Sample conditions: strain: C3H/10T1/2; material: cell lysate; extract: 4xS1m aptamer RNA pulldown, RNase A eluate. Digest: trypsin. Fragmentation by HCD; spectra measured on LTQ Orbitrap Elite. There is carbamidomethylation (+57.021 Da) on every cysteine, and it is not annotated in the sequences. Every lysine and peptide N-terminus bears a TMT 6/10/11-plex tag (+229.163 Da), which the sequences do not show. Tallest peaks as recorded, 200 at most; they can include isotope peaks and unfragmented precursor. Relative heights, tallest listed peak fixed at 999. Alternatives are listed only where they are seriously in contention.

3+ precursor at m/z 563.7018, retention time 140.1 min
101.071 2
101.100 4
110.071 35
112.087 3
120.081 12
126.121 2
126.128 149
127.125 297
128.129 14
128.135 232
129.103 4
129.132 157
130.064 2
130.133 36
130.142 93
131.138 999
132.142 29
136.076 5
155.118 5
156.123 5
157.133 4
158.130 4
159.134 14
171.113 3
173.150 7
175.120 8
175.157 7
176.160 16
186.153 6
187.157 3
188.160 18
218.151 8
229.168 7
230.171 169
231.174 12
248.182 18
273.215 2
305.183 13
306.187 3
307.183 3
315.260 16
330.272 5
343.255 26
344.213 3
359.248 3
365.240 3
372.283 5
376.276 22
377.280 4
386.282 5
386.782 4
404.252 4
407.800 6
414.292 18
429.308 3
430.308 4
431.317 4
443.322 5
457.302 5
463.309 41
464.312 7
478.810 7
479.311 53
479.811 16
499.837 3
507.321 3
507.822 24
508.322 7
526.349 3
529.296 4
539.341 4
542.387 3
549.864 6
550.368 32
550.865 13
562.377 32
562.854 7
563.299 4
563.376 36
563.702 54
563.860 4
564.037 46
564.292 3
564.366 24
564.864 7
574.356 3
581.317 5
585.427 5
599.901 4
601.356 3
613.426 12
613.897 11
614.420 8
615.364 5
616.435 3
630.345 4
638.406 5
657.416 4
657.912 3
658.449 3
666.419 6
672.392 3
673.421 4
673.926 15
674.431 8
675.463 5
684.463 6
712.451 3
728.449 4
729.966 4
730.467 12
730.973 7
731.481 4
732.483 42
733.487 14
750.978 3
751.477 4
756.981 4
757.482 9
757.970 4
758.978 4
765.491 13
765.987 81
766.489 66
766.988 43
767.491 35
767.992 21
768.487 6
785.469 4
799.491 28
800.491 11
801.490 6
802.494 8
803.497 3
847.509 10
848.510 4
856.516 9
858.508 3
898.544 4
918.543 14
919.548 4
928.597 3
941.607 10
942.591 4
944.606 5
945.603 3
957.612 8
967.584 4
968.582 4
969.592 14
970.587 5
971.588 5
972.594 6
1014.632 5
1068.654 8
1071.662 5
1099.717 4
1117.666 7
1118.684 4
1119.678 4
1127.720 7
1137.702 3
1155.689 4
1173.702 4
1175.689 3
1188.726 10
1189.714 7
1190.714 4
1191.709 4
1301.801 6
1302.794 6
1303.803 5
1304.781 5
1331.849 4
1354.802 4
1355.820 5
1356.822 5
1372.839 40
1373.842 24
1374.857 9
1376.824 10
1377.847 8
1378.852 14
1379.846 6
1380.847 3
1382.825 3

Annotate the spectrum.
* 376.276 = y1 +K
* 463.309 = y2 +S
* 675.463 = y4 +IV
* 732.483 = y5 +G
* 847.509 = y6 +D
* 918.543 = y7 +A
* 638.406 = y8^2+ +K
* 673.926 = y9^2+ +A
* 343.255 = b1 +L
* 414.292 = b2 +A
* 386.282 = b3^2+ +K
* 957.612 = b5 +AD
* 479.311 = b5^2+
* 1014.632 = b6 +G
* 507.822 = b6^2+
* 1127.720 = b7 +I
* 613.897 = b8^2+ +V
* 657.416 = b9^2+ +S
* 359.248 = y1-NH3
* 315.260 = a1
* 563.702 = precursor^3+
* 601.356 = KADG internal
* 615.364 = AKAD internal
* 230.171 = whole tag
* 126.121 = tag reporter
* 126.128 = tag reporter
* 127.125 = tag reporter
* 128.129 = tag reporter
* 128.135 = tag reporter
* 129.132 = tag reporter
* 130.133 = tag reporter
* 130.142 = tag reporter
* 131.138 = tag reporter
* 132.142 = tag reporter isotope
* 231.174 = whole tag isotope
* 377.280 = y1 isotope
* 386.782 = b3^2+ isotope
* 464.312 = y2 isotope
* 479.811 = b5^2+ isotope
* 508.322 = b6^2+ isotope
* 564.037 = precursor^3+ isotope
* 657.912 = b9^2+ isotope
* 674.431 = y9^2+ isotope
* 733.487 = y5 isotope
* 848.510 = y6 isotope
* 919.548 = y7 isotope

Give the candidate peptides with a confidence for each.
LAKADGIVSK - very strong, 99%

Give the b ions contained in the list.
b1, b2, b3, b5, b6, b7, b8 and b9.

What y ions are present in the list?
y1, y2, y4, y5, y6, y7, y8 and y9.

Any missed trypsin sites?
The count is 1, after K3.